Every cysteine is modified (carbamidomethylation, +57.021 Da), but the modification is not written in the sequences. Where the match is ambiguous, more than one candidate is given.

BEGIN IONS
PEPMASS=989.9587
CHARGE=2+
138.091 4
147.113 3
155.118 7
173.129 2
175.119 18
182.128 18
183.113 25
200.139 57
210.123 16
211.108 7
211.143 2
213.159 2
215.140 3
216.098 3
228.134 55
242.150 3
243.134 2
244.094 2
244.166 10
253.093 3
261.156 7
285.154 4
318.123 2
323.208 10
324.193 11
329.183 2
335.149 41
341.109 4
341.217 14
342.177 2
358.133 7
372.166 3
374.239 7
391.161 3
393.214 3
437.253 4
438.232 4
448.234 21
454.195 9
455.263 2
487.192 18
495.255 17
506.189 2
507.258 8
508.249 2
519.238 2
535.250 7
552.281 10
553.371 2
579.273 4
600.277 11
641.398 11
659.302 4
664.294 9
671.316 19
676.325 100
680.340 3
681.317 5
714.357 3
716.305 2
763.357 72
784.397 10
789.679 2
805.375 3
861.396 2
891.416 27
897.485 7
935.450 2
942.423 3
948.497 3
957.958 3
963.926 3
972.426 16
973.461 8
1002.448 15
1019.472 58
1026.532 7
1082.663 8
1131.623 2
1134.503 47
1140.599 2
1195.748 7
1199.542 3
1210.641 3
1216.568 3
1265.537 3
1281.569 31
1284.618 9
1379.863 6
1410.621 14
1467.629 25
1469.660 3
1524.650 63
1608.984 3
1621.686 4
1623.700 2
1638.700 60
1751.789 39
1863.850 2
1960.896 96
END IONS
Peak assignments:
mz,ion
175.12,y1+ +R
335.15,y2+ +C
448.23,y3+ +L
579.27,y4+ +M
676.33,y5+ +P
763.36,y6+ +S
891.42,y7+ +Q
1019.47,y8+ +Q
1134.50,y9+ +D
1281.57,y10+ +F
1410.62,y11+ +E
1467.63,y12+ +G
1524.65,y13+ +G
1638.70,y14+ +N
1751.79,y15+ +L
228.13,b2+ +QV
341.22,b3+ +L
455.26,b4+ +N
1216.57,b11+
318.12,y2-NH3+
659.30,y5-NH3+
1002.45,y8-NH3+
1621.69,y14-NH3+
210.12,b2-H2O+
211.11,b2-NH3+
323.21,b3-H2O+
324.19,b3-NH3+
437.25,b4-H2O+
438.23,b4-NH3+
495.26,b5-NH3+
552.28,b6-NH3+
680.34,b7-H2O+
681.32,b7-NH3+
942.42,b9-H2O+
1199.54,b11-NH3+
200.14,a2+
213.16,internal-VL
216.10,internal-QS
244.09,internal-DQ
285.15,internal-LNG
342.18,internal-LNGG
358.13,internal-NGGE
391.16,internal-FDQ
Top candidate: QVLNGGEFDQQSPMLCR
ID confidence: 0.99
Also possible: none
Mods: only the fixed ones; Calculated monoisotopic mass: 1977.9037 Da; Bonds covered: 15 of 16; Neutral mass: 1977.903 Da; Order not shown by the fragments: Q1-V2

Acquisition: Sample: Nematostella vectensis. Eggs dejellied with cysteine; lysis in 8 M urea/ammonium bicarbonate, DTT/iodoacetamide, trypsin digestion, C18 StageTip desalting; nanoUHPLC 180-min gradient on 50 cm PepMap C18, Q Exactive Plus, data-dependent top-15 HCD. Cleavage enzyme: trypsin. Fragments with a clear isotope pattern were recalculated as singly charged ions.